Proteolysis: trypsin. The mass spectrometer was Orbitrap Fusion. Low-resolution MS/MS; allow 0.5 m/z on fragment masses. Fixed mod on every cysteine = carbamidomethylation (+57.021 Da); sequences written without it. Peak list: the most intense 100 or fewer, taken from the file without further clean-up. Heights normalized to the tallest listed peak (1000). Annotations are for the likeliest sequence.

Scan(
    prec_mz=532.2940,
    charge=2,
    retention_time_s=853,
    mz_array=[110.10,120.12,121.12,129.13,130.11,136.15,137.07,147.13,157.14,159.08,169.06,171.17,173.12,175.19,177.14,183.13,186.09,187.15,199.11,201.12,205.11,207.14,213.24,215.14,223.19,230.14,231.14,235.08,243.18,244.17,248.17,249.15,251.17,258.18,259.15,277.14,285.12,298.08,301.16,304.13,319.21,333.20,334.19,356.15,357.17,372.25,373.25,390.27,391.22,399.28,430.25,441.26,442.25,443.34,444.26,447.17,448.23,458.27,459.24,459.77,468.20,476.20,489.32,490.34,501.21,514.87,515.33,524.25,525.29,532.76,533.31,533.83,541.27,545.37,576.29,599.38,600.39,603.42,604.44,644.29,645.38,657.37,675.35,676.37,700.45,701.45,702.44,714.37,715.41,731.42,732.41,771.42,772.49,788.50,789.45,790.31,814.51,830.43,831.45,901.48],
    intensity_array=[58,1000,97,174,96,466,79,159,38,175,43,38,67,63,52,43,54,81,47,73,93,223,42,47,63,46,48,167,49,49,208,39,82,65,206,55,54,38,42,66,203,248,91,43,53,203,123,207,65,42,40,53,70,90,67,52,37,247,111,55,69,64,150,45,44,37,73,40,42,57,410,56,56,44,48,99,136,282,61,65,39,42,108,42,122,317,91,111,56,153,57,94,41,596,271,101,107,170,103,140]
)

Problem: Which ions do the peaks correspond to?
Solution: y1 +K at 147.13; y4 +PGA at 372.25; y5 +A at 443.34; y7 +GV at 599.38; y8 +T at 700.45; b2 +YS at 251.17; y1-H2O at 129.13; y2-NH3 at 201.12; y3-NH3 at 258.18; y6-NH3 at 525.29; b4-H2O at 447.17; b6-H2O at 603.42; b8-H2O at 771.42; a2 at 223.19; b6-H2O isotope at 604.44; b8-H2O isotope at 772.49

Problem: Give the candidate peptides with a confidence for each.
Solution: YSITGVAPGAK
Assignment confidence: 99%

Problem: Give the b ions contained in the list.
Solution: b2.